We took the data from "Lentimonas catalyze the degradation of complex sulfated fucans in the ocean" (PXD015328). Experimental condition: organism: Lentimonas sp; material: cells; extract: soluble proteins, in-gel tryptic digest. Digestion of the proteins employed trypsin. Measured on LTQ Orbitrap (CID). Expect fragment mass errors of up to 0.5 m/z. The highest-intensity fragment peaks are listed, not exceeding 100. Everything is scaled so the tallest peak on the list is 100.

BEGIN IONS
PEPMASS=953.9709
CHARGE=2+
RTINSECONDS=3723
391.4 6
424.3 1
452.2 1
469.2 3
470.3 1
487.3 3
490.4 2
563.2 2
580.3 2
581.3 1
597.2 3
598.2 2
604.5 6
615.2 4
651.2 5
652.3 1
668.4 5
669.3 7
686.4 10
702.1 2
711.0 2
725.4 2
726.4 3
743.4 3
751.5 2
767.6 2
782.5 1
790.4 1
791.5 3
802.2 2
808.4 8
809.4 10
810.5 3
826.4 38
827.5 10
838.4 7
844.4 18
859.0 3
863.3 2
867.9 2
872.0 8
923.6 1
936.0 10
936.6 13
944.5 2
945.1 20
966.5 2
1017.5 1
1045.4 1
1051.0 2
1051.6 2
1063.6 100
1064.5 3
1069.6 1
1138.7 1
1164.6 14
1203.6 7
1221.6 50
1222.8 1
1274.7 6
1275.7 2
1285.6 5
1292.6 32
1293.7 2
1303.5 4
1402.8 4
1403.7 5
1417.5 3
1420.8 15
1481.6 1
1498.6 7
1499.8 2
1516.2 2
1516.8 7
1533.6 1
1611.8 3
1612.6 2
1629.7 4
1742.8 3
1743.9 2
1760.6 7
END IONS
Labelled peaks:
| m/z | ion |
|---|---|
| 391.4 | y3 +LMK |
| 490.4 | y4 +V |
| 604.5 | y5 +N |
| 838.4 | y7 +SF |
| 966.5 | y8 +Q |
| 1063.6 | y9 +P |
| 1164.6 | y10 +T |
| 1221.6 | y11 +G |
| 1292.6 | y12 +A |
| 1420.8 | y13 +Q |
| 711.0 | y13 2+ |
| 487.3 | b5 |
| 615.2 | b6 +Q |
| 686.4 | b7 +A |
| 743.4 | b8 +G |
| 844.4 | b9 +T |
| 1303.5 | b13 |
| 1629.7 | b16 +NVL |
| 1203.6 | y11-H2O |
| 1274.7 | y12-H2O |
| 1402.8 | y13-H2O |
| 1403.7 | y13-NH3 |
| 859.0 | y16-H2O 2+ |
| 469.2 | b5-H2O |
| 597.2 | b6-H2O |
| 668.4 | b7-H2O |
| 669.3 | b7-NH3 |
| 726.4 | b8-NH3 |
| 826.4 | b9-H2O |
| 1051.6 | b11-H2O |
| 1285.6 | b13-H2O |
| 1498.6 | b15-H2O |
| 1611.8 | b16-H2O |
| 1742.8 | b17-H2O |
| 945.1 | p-H2O 2+ |
| 827.5 | b9-H2O iso1 |
| 1064.5 | y9 iso1 |
| 1222.8 | y11 iso1 |
| 1293.7 | y12 iso1 |
| 1612.6 | b16-H2O iso1 |
| 1743.9 | b17-H2O iso1 |
Hits:
1) GDNSLQAGTPQSFNVLMK (99%)
Modifications: none | Calculated mass: 1905.9255 Da | Precursor mass error: +0.9 ppm | Explained intensity: 78% | Bond coverage: 11 of 17 | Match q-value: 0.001 | Order taken from the database: G1-L5, S12-F13, M17-K18